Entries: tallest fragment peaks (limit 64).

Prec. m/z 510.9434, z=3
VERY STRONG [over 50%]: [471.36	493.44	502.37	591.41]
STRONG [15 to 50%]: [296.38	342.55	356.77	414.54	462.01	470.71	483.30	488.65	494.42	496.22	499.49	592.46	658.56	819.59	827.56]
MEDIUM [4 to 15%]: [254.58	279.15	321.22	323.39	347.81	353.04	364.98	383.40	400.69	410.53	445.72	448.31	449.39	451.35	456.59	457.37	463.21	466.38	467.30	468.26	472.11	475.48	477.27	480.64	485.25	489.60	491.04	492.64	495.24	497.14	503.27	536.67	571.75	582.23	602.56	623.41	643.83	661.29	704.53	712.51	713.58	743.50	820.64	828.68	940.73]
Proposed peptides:
1) ERLELADIPEAFK, 99%
Molecular formula: C69H111N17O22 | Backbone bonds with an ion: 4 of 12 | Source protein: Ion-translocating oxidoreductase complex subunit A (rsxA, A0A031WIA2) | Protein positions: 154-166 | Protein's organism: Clostridioides difficile
What each peak is:
296.38 y5++
353.04 y6++
356.77 b6++
410.53 y7++
414.54 b7++
470.71 b8++
502.37 y9++
591.41 y5
592.46 y5 iso1
623.41 y11++ or b5-H2O
704.53 y6
712.51 b6
819.59 y7
820.64 y7 iso1
827.56 b7
828.68 b7 iso1
940.73 b8

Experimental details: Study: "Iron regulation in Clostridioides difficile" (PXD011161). Species: Clostridioides difficile 050-P50-2011. Recorded for this sample: material: cells (cytoplasmic proteome); genotype: wild type; treatment: high iron; dose: 15 µM iron; time: exponential growth phase; medium: Clostridium difficile minimal medium (CDMM). Cleavage enzyme: trypsin. Data were collected with CID fragmentation on LTQ Orbitrap Elite. Fragment tolerance: 0.5 m/z.